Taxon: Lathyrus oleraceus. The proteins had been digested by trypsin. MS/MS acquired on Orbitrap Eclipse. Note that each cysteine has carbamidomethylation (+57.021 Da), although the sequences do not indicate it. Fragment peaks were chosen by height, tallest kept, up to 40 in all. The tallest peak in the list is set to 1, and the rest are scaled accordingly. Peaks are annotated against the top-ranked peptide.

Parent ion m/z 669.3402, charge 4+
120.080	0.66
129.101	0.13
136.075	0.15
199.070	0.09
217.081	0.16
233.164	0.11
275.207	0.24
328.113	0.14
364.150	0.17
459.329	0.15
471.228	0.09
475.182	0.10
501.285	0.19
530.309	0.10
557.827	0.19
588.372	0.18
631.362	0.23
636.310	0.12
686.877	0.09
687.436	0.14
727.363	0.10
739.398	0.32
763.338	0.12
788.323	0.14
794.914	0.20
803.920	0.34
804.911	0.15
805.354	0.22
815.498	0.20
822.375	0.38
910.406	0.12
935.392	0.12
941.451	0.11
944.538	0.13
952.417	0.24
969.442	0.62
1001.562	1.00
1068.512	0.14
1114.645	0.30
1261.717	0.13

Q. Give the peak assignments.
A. 275.207 -> y2+, 459.329 -> y4+, 588.372 -> y5+, 687.436 -> y6+, 815.498 -> y7+, 944.538 -> y8+, 1001.562 -> y9+, 501.285 -> y9++, 1114.645 -> y10+, 557.827 -> y10++, 1261.717 -> y11+, 631.362 -> y11++, 739.398 -> y13++, 803.920 -> y14++, 636.310 -> b6+, 822.375 -> b8+, 969.442 -> b9+, 1068.512 -> b10+, 129.101 -> y1-H2O+, 686.877 -> y12-H2O++, 794.914 -> y14-H2O++, 805.354 -> b8-NH3+, 952.417 -> b9-NH3+, 941.451 -> a9+, 199.070 -> int ES-H2O, 217.081 -> int ES, 364.150 -> int SEF, 120.080 -> Imm-F

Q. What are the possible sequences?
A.
- NGDVHLADFVESEFLGEQVEAIKK	99%

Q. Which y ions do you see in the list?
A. y2, y4, y5, y6, y7, y8, y9, y10, y11, y13 and y14.

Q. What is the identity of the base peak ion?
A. Identity of m/z 1001.562: y9+ - the last 9 residues (GEQVEAIKK), charge 1+.